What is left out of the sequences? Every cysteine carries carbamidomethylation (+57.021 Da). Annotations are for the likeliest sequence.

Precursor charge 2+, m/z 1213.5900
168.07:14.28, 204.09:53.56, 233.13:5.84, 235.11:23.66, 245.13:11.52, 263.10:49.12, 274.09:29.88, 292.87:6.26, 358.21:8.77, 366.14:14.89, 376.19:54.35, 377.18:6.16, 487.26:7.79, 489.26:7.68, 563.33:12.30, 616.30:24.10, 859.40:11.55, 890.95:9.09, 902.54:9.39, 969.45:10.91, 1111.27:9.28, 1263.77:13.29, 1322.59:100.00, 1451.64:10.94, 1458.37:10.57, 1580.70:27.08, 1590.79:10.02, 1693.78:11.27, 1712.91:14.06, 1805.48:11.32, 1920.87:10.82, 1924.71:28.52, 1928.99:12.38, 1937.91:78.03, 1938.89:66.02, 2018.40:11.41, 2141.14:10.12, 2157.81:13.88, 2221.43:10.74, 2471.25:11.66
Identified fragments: y4+ (563.33), y11+ (1322.59), y12+ +E (1451.64), y13+ +E (1580.70), y14+ +L (1693.78), y16+ +PF (1937.91), y16++ (969.45), b2+ +DF (263.10), b3+ +L (376.19), y16-NH3+ (1920.87), a2+ (235.11), int. PF (245.13), int. LPF (358.21), int. PFLE (487.26), int. PFLEE (616.30)
Proposed peptides:
1. DFLLPFLEEPMDTEADLQFR (0.90)
Mods: none; Error: +5.9 ppm; Intensity explained: 52%; From protein: 26S proteasome non-ATPase regulatory subunit 3 (PSMD3, O43242); Taxon: Homo sapiens; Stretches of unproven order: D1-F2, P5-F6, P10-D16, L17-R20

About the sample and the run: Sample origin: Homo sapiens. HEK293T cells expressing GAG-bait fusions plus VSV-G and tagged VSV-G; released virus-like particles purified by single-step antibody capture; proteins digested and analysed by LC-MS/MS on a Q Exactive. Recorded for this sample: strain: HEK293T; material: virus-like particles; genotype: GAG-eDHFR bait; treatment: vehicle (DMSO). Proteins were proteolysed with trypsin. Fragmentation = HCD.